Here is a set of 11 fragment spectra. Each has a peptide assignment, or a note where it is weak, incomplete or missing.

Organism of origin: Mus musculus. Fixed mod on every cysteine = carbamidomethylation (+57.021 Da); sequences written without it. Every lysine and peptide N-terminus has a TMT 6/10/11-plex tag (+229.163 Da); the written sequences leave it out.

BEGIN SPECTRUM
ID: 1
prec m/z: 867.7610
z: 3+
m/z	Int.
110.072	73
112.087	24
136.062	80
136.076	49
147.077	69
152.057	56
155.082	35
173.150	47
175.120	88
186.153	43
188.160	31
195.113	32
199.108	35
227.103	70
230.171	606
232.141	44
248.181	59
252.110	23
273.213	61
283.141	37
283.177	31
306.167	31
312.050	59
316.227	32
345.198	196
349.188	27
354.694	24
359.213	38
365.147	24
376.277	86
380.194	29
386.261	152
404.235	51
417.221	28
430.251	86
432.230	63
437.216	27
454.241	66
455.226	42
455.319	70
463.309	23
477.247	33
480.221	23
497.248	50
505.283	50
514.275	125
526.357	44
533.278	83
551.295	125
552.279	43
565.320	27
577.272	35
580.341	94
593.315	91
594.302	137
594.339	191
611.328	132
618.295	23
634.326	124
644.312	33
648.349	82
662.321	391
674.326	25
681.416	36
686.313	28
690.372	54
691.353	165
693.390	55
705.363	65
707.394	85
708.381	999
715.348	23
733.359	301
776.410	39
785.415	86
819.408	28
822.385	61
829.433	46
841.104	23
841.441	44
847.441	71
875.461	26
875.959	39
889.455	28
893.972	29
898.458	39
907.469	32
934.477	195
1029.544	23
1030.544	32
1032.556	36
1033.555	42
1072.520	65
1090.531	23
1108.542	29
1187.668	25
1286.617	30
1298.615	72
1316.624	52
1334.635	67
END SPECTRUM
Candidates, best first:
#1 DSTEAPKPESS(+79.97)PEPPPGQGR (85%)
#2 DSTEAPKPES(+79.97)SPEPPPGQGR (15%)
Precursor error: +3.3 ppm
Source protein: Integrator complex subunit 1 (Ints1, Q6P4S8)
Protein positions: 1319-1338
Fragment matches, taking the likeliest candidate: 708.381 = y(7) | 230.171 = whole tag | 662.321 = b(4) | 733.359 = b(5) | 345.198 = b(1) | 934.477 = y(9) | 594.339 = b(7)^2+ | 691.353 = y(7)-17 | 594.302 = y(6)-17 | 611.328 = y(6) | 514.275 = y(5) | 634.326 = a(4) | 175.120 = y(1) | 785.415 = b(11)-98^2+ | 533.278 = b(3) | 227.103 = internal-PE | 455.319 = internal-PK | 705.363 = a(5) | 432.230 = b(2) | 1316.624 = y(13)-98 | 404.235 = a(2) | 505.283 = a(3) | 497.248 = y(5)-17 | 232.141 = y(2) | 526.357 = internal-APK | 898.458 = b(13)-98^2+ | 283.141 = internal-PGQ | 681.416 = internal-PKPE | 199.108 = internal-PE-28 | 155.082 = internal-PG | 644.312 = b(4)-18 | 477.247 = internal-PPPGQ | 195.113 = internal-PP | 306.167 = y(6)^2+ | 380.194 = internal-PPGQ | 819.408 = y(8)-18 | 417.221 = y(4) | 349.188 = internal-PPPG | 437.216 = internal-PPGQG | 1187.668 = b(7) | 112.087 = immonium R-17 | 354.694 = y(7)^2+ | 715.348 = b(5)-18 | 1090.531 = y(11)-98

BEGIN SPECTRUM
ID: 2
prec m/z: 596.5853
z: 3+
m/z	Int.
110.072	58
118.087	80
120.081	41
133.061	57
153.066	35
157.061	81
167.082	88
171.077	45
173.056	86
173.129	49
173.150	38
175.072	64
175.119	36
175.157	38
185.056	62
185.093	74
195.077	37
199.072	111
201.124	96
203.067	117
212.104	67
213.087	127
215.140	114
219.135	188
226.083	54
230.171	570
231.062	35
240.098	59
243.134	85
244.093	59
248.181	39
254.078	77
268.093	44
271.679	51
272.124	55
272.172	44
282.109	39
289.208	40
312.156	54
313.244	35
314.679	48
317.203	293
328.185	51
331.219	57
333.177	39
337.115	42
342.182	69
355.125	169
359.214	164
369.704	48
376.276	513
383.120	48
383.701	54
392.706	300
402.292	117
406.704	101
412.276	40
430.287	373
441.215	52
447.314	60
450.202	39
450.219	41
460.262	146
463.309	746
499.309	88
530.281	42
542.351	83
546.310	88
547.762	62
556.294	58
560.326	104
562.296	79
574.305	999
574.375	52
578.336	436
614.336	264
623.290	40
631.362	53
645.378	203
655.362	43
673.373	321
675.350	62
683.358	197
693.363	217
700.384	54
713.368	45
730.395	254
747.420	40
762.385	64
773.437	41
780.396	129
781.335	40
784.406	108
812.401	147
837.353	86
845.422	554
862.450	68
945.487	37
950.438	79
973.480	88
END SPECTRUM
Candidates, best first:
#1 SLS(+79.97)DS(+79.97)ESDDSK (95%)
Precursor error: +1.3 ppm
Source protein: Chromobox protein homolog 3 (Cbx3, P23198)
Protein positions: 93-103
Fragment matches: 463.309 = y(2) | 230.171 = whole tag | 376.276 = y(1) | 578.336 = y(3) | 430.287 = b(2) | 317.203 = b(1) | 614.336 = b(4)-98 | 693.363 = y(4) | 780.396 = y(5) | 402.292 = a(2) | 560.326 = y(3)-18 | 499.309 = b(3)-98 | 762.385 = y(5)-18 | 675.350 = y(4)-18 | 781.335 = b(5)-98 | 289.208 = a(1) | 412.276 = b(2)-18

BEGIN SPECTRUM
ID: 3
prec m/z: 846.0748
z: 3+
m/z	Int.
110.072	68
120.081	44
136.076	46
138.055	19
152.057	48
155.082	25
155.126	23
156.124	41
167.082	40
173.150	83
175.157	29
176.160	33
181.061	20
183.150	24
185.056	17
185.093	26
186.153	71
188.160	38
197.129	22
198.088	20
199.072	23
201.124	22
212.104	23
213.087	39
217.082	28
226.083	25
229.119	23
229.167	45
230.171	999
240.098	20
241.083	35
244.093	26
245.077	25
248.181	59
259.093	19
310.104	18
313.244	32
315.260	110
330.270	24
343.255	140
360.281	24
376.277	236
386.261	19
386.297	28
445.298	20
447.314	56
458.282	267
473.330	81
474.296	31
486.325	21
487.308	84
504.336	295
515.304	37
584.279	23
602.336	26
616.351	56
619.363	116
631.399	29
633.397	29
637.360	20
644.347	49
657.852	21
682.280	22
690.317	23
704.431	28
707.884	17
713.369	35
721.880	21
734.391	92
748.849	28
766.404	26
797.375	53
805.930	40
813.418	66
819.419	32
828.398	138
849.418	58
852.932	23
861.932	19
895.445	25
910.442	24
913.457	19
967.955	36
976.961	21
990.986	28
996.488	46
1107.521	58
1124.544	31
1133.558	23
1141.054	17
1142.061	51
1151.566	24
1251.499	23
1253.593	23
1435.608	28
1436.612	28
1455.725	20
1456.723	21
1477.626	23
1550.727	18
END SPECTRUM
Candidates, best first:
#1 LDGES(+79.97)DKEQFDDDQK (99%)
Precursor error: +1.5 ppm
Source protein: Calmodulin-regulated spectrin-associated protein 2 (Camsap2, Q8C1B1)
Protein positions: 1116-1130
Fragment matches: 230.171 = whole tag | 504.336 = y(2) | 458.282 = b(2) | 376.277 = y(1) | 343.255 = b(1) | 828.398 = b(6)-98 | 619.363 = y(3) | 315.260 = a(1) | 734.391 = y(4) | 487.308 = a(3) | 813.418 = prec-98^3+ | 1107.521 = y(7)-17 | 849.418 = y(5) | 616.351 = a(4) | 644.347 = b(4) | 996.488 = y(6) | 120.081 = immonium F | 805.930 = y(9)^2+ | 515.304 = b(3) | 967.955 = b(13)-98^2+ | 713.369 = b(5)-98 | 1124.544 = y(7) | 990.986 = y(13)-98^2+ | 244.093 = internal-DQ | 602.336 = y(3)-17 | 910.442 = b(12)-98^2+ | 852.932 = b(11)-98^2+ | 1253.593 = y(8) | 486.325 = y(2)-18 | 721.880 = b(9)-98^2+ | 657.852 = b(8)-98^2+

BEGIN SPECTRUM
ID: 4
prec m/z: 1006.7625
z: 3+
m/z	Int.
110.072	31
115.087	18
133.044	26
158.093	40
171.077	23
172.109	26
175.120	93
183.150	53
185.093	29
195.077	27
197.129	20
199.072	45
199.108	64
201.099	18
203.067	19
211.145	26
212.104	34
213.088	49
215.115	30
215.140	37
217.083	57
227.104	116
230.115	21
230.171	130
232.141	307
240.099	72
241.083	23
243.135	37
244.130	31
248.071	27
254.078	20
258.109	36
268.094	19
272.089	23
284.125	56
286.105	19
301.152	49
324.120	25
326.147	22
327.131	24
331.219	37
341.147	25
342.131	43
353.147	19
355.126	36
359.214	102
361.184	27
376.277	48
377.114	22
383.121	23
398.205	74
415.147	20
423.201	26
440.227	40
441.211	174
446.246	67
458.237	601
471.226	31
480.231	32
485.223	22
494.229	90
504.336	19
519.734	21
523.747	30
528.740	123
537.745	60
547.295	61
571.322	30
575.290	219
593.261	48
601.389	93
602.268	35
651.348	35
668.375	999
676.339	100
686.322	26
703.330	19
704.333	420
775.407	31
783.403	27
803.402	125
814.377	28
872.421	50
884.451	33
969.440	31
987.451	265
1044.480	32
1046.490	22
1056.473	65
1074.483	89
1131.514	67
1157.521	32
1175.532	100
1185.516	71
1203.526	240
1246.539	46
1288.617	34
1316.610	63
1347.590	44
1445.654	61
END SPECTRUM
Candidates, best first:
#1 ESEEVS(+79.97)DSELEQTDSCTDPLPEGR (90%)
#2 ESEEVSDS(+79.97)ELEQTDSCTDPLPEGR (5%)
Precursor error: +4.0 ppm
Source protein: Poly(A)-specific ribonuclease PARN (Parn, Q8VDG3)
Protein positions: 568-591
Fragment matches, taking the likeliest candidate: 668.375 = y(6) | 458.237 = y(4) | 704.333 = b(4) | 232.141 = y(2) | 987.451 = b(7)-98 | 1203.526 = b(9)-98 | 575.290 = b(3) | 441.211 = y(4)-17 | 230.171 = whole tag | 803.402 = b(5) | 227.104 = internal-PE | 359.214 = b(1) | 676.339 = a(4) | 175.120 = y(1) | 1074.483 = b(8)-98 | 240.099 = internal-EQ-18 | 446.246 = b(2) | 1131.514 = y(10) | 199.108 = internal-PE-28 | 1316.610 = b(10)-98 | 1445.654 = b(11)-98 | 547.295 = a(3) | 217.083 = internal-SE | 284.125 = internal-PEG | 183.150 = internal-PL-28 | 872.421 = b(6)-98 | 213.088 = internal-DP | 1246.539 = y(11) | 199.072 = internal-SE-18 | 1347.590 = y(12) | 440.227 = y(4)-18 | 158.093 = y(1)-17 | 243.135 = internal-EL | 215.140 = internal-EL-28 | 331.219 = a(1) | 258.109 = internal-EQ | 651.348 = y(6)-17 | 212.104 = internal-QT-18 | 884.451 = y(8) | 1044.480 = y(9) | 775.407 = a(5) | 571.322 = y(5) | 215.115 = y(2)-17 | 185.093 = internal-DP-28 | 783.403 = y(7) | 248.071 = internal-SC | 361.184 = y(3) | 211.145 = internal-PL | 133.044 = immonium C(cam) | 686.322 = b(4)-18 | 377.114 = internal-CTD | 230.115 = internal-QT | 203.067 = internal-DS

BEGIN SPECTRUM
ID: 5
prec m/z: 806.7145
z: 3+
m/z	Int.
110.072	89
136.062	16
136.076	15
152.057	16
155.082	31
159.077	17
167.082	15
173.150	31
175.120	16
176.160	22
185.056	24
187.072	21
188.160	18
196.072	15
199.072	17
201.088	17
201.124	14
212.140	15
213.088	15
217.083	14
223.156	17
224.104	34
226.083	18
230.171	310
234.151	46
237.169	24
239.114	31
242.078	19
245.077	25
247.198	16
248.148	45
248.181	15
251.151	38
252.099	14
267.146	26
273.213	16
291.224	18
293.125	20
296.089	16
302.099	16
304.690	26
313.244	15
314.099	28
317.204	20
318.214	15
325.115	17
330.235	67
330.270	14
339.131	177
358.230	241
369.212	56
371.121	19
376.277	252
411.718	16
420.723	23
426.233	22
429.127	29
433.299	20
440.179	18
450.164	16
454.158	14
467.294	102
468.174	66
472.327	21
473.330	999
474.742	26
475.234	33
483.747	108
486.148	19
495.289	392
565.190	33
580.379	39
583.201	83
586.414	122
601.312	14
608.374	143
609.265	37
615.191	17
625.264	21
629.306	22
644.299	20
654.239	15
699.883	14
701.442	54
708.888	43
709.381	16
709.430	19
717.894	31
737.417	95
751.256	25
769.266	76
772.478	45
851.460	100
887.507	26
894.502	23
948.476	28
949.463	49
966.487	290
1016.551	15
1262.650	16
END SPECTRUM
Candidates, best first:
#1 QHLENDPGS(+79.97)N(+0.98)EDADIPK (90%)
Precursor error: +2.6 ppm
Source protein: Thioredoxin-like protein 1 (Txnl1, Q8CDN6)
Protein positions: 105-121
Fragment matches: 473.330 = y(2) | 495.289 = b(2) | 230.171 = whole tag | 966.487 = b(6) | 376.277 = y(1) | 358.230 = b(1) | 608.374 = b(3) | 586.414 = y(3) | 483.747 = b(6)^2+ | 467.294 = a(2) | 851.460 = b(5) | 737.417 = b(4) | 110.072 = immonium H | 330.235 = a(1) | 369.212 = b(4)^2+ | 701.442 = y(4) | 949.463 = b(6)-17 | 248.148 = b(2)^2+ | 772.478 = y(5) | 580.379 = a(3) | 251.151 = internal-HL | 475.234 = b(6)-17^2+ | 155.082 = internal-PG | 948.476 = b(6)-18 | 304.690 = b(3)^2+ | 474.742 = b(6)-18^2+ | 887.507 = y(6) | 245.077 = internal-N(+0.98)E | 237.169 = y(2)^2+ | 426.233 = b(5)^2+ | 187.072 = internal-DA | 709.430 = a(4) | 159.077 = internal-DA-28 | 223.156 = internal-HL-28 | 302.099 = internal-DAD | 1016.551 = y(7) | 213.088 = internal-DP | 217.083 = internal-N(+0.98)E-28

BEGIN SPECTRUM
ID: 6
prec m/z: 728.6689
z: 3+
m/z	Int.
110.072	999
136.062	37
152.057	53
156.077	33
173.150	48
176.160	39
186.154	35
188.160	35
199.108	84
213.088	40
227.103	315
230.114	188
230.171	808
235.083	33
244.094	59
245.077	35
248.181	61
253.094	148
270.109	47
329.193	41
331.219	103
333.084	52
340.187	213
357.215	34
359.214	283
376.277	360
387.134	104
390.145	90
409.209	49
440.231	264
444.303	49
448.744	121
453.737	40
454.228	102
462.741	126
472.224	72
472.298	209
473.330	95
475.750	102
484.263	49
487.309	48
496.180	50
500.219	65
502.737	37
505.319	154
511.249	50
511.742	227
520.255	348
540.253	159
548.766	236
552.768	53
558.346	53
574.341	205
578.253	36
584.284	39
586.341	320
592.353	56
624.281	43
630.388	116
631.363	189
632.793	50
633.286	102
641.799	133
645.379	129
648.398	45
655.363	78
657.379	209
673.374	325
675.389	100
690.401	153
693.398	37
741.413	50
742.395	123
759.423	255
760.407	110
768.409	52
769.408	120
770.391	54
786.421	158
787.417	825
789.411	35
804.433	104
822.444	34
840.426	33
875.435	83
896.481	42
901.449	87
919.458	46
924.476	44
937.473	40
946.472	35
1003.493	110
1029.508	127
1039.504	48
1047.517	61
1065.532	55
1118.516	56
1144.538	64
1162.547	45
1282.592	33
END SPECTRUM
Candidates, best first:
#1 ELNSNHDGADET(+79.97)SEK (60%)
#2 ELNSNHDGADETS(+79.97)EK (40%)
Fragment matches, taking the likeliest candidate: 110.072 = immonium H | 787.417 = b(5) | 230.171 = whole tag | 376.277 = y(1) | 520.255 = b(7)^2+ | 673.374 = b(4) | 586.341 = b(3) | 359.214 = b(1) | 759.423 = a(5) | 548.766 = b(8)^2+ | 511.742 = b(7)-17^2+ | 472.298 = b(2) | 574.341 = y(3)-18 | 540.253 = b(8)-17^2+ | 505.319 = y(2) | 253.094 = internal-HD | 641.799 = b(10)^2+ | 645.379 = a(4) | 462.741 = b(6)^2+ | 769.408 = b(5)-18 | 804.433 = y(5)-98 | 331.219 = a(1) | 454.228 = b(6)-17^2+ | 633.286 = b(10)-17^2+ | 675.389 = y(4)-98 | 655.363 = b(4)-18 | 500.219 = y(6)-18^2+ | 1047.517 = y(8)-98 | 244.094 = internal-DGA | 592.353 = y(3) | 770.391 = b(5)-17 | 558.346 = a(3) | 511.249 = b(7)-18^2+ | 632.793 = b(10)-18^2+ | 444.303 = a(2) | 487.309 = y(2)-18 | 1039.504 = b(7) | 919.458 = y(6)-98 | 1162.547 = y(9)-98 | 924.476 = b(6) | 896.481 = a(6) | 453.737 = b(6)-18^2+ | 584.284 = b(9)^2+ | 245.077 = internal-DE | 1282.592 = b(10)

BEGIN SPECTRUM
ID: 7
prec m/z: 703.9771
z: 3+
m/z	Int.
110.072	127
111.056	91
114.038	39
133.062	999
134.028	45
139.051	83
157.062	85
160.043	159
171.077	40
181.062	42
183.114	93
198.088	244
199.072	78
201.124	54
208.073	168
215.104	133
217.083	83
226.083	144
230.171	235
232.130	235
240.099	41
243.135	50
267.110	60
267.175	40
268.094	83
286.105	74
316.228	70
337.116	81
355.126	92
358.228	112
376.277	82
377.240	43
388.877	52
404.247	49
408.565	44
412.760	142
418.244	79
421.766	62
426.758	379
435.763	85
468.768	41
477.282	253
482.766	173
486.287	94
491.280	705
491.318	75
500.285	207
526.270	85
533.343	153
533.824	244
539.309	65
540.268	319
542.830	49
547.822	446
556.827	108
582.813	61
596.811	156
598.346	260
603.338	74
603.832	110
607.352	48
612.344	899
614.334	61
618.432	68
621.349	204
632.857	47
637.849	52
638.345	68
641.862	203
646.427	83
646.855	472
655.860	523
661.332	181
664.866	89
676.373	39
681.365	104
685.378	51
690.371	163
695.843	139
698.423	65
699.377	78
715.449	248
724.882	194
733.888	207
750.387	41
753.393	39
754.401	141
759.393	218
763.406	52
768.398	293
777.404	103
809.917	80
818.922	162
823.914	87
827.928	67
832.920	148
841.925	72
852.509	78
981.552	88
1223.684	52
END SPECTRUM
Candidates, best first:
#1 FRIS(+79.97)HELESSSS(+79.97)EVN (45%)
#2 FRIS(+79.97)HELESSS(+79.97)SEVN (45%)
Source protein: Osteopontin (Spp1, P10923)
Protein positions: 280-294
Fragment matches, taking the likeliest candidate: 133.062 = y(1) | 612.344 = b(8)-98^2+ | 491.280 = b(6)-98^2+ | 655.860 = b(9)-98^2+ | 547.822 = b(7)-98^2+ | 426.758 = b(5)-98^2+ | 540.268 = b(6)^2+ | 715.449 = b(4)-98 | 230.171 = whole tag | 232.130 = y(2) | 661.332 = b(8)^2+ | 596.811 = b(7)^2+ | 533.343 = b(2) | 695.843 = b(9)-18^2+ | 215.104 = y(2)-17 | 110.072 = immonium H | 358.228 = b(4)-98^2+ | 981.552 = b(6)-98 | 646.427 = b(3) | 217.083 = internal-ES | 852.509 = b(5)-98 | 199.072 = internal-ES-18 | 699.377 = b(10)-98^2+ | 618.432 = a(3) | 267.110 = internal-HE | 1223.684 = b(8)-98 | 243.135 = internal-EL | 377.240 = b(1) | 267.175 = b(2)^2+

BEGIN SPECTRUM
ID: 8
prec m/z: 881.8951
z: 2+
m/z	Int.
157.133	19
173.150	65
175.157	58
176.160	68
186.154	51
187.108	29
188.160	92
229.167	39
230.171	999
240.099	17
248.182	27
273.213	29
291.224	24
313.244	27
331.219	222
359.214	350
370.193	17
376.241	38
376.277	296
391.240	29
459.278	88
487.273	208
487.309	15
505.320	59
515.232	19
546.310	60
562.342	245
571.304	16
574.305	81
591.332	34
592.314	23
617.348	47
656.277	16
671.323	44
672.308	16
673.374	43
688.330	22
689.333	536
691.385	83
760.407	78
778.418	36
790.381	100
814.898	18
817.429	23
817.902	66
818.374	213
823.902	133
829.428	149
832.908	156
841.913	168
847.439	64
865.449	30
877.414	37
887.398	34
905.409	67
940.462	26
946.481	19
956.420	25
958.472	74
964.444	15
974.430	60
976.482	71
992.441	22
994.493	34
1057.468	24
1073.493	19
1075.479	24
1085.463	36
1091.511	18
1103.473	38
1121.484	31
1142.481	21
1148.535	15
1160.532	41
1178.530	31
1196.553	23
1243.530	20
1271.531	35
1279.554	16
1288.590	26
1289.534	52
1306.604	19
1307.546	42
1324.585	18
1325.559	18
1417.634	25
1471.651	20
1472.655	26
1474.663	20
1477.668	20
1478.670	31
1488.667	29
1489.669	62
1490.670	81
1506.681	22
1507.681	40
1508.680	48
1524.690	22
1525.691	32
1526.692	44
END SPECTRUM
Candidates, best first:
#1 EQSDESS(+79.97)EGEK (80%)
#2 EQSDES(+79.97)SEGEK (20%)
Source protein: Transcriptional regulator ATRX (Atrx, Q61687)
Protein positions: 951-961
Fragment matches, taking the likeliest candidate: 230.171 = whole tag | 689.333 = b(4) | 359.214 = b(1) | 376.277 = y(1) | 562.342 = y(3) | 331.219 = a(1) | 818.374 = b(5) | 487.273 = b(2) | 832.908 = prec-98^2+ | 790.381 = a(5) | 459.278 = a(2) | 691.385 = y(4) | 574.305 = b(3) | 760.407 = y(5)-98 | 976.482 = y(7)-98 | 905.409 = b(6) | 847.439 = y(6)-98 | 974.430 = b(7)-98 | 546.310 = a(3) | 505.320 = y(2) | 1289.534 = b(10)-98 | 671.323 = b(4)-18 | 673.374 = y(4)-18 | 1103.473 = b(8)-98 | 877.414 = a(6) | 887.398 = b(6)-18 | 1306.604 = y(10)-98 | 1091.511 = y(8)-98 | 672.308 = b(4)-17 | 487.309 = y(2)-18

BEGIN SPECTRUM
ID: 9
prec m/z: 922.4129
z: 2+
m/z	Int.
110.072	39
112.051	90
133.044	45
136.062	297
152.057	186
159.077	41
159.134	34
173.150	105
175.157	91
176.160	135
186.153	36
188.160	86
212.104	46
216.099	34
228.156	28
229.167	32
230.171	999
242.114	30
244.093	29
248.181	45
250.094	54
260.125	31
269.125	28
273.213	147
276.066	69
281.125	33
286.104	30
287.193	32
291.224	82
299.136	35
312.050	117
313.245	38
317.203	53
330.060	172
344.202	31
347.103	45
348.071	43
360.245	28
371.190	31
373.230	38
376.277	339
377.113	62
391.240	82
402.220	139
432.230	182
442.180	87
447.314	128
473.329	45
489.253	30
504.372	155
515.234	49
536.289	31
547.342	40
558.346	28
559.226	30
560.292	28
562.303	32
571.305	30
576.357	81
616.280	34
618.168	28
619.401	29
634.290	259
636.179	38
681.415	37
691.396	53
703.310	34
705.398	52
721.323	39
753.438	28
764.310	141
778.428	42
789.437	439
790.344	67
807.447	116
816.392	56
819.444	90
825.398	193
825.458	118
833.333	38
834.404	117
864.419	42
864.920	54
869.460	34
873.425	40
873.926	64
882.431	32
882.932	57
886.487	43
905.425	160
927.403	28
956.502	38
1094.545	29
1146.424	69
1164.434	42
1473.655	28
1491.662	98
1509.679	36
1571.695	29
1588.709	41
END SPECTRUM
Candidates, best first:
#1 SDSDSS(+79.97)HNEEAK (80%)
#2 SDSDS(+79.97)SHNEEAK (15%)
Source protein: GRB10-interacting GYF protein 2 (Gigyf2, Q6Y7W8)
Protein positions: 336-347
Fragment matches, taking the likeliest candidate: 230.171 = whole tag | 376.277 = y(1) | 634.290 = b(4) | 432.230 = b(2) | 764.310 = y(11)^2+ | 447.314 = y(2) | 819.444 = y(5) | 576.357 = y(3) | 790.344 = b(6)-98 | 873.926 = prec-98^2+ iso1 | 317.203 = b(1) | 705.398 = y(4) | 873.425 = prec-98^2+ | 721.323 = b(5) | 110.072 = immonium H | 956.502 = y(6) | 703.310 = b(5)-18 | 616.280 = b(4)-18 | 927.403 = b(7)-98 | 558.346 = y(3)-18

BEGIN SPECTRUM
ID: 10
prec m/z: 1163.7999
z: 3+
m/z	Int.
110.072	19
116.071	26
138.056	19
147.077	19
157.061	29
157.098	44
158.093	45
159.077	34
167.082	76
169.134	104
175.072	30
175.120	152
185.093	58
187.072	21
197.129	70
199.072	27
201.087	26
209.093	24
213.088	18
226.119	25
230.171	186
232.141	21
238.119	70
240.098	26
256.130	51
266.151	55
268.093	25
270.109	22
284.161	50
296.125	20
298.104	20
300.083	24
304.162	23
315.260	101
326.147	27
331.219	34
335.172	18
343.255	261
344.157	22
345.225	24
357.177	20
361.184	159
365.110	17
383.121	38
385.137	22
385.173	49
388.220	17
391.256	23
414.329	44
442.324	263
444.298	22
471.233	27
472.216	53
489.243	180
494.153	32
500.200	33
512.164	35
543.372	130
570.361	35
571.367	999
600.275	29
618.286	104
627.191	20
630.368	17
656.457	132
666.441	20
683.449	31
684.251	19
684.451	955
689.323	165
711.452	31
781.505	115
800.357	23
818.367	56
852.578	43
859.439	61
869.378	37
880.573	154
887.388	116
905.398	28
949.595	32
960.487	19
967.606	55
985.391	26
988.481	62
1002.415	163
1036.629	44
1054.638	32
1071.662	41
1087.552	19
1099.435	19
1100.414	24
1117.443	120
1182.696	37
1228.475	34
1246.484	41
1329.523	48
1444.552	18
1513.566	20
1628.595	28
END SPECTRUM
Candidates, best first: not identified

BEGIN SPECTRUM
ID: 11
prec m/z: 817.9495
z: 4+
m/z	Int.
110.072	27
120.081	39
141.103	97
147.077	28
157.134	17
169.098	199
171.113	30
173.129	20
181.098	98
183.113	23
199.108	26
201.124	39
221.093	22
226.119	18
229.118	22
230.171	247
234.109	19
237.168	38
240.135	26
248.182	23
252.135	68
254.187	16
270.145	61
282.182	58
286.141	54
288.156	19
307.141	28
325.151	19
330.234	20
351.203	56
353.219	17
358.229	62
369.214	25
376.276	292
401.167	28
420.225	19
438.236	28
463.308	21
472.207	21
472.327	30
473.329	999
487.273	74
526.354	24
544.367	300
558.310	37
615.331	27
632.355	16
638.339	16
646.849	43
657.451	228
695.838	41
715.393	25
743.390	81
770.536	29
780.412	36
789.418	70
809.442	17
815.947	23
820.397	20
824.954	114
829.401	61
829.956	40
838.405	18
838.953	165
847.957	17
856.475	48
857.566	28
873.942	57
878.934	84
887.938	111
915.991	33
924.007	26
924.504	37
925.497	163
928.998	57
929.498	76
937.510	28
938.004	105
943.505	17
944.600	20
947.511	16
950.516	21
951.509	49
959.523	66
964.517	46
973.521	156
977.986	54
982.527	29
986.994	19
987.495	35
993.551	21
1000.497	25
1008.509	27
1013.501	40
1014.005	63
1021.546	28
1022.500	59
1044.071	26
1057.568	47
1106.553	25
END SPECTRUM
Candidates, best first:
#1 QEAGQIS(+79.97)PNRPTSVPTAPALSSIIAPK (95%)
Precursor error: +1.7 ppm
Source protein: TOM1-like protein 1 (Tom1l1, Q923U0)
Protein positions: 164-190
Fragment matches: 473.329 = y(2) | 544.367 = y(3) | 376.276 = y(1) | 230.171 = whole tag | 657.451 = y(4) | 169.098 = internal-AP | 838.953 = b(14)-98^2+ | 925.497 = b(7)-98 | 973.521 = b(17)-98^2+ | 887.938 = b(14)^2+ | 938.004 = b(16)-98^2+ | 181.098 = internal-PT-18 | 141.103 = internal-AP-28 | 878.934 = b(14)-18^2+ | 743.390 = b(5) | 487.273 = b(2) | 789.418 = b(13)-98^2+ | 252.135 = internal-PTA-18 | 1014.005 = b(17)-18^2+ iso1 | 358.229 = b(1) | 829.401 = b(13)-18^2+ | 270.145 = internal-PTA | 1022.500 = b(17)^2+ | 282.182 = internal-PAL | 286.141 = internal-PTS | 977.986 = b(16)-18^2+ | 856.475 = b(6) | 1057.568 = b(19)-98^2+ | 646.849 = b(10)-98^2+ | 695.838 = b(10)^2+ | 1013.501 = b(17)-18^2+ | 201.124 = internal-LS | 237.168 = y(2)^2+ | 558.310 = b(3) | 987.495 = b(16)^2+ iso1 | 171.113 = internal-PT-28 | 770.536 = y(5) | 857.566 = y(6) | 438.236 = internal-PTAPA | 615.331 = b(4) | 240.135 = internal-APA | 199.108 = internal-PT | 715.393 = a(5) | 369.214 = internal-VPTA | 1106.553 = b(19)^2+ | 526.354 = y(3)-18 | 183.113 = internal-LS-18 | 944.600 = y(7) | 330.234 = a(1) | 173.129 = internal-LS-28 | 986.994 = b(16)^2+ | 288.156 = internal-TSV | 838.405 = b(13)^2+ | 353.219 = internal-APAL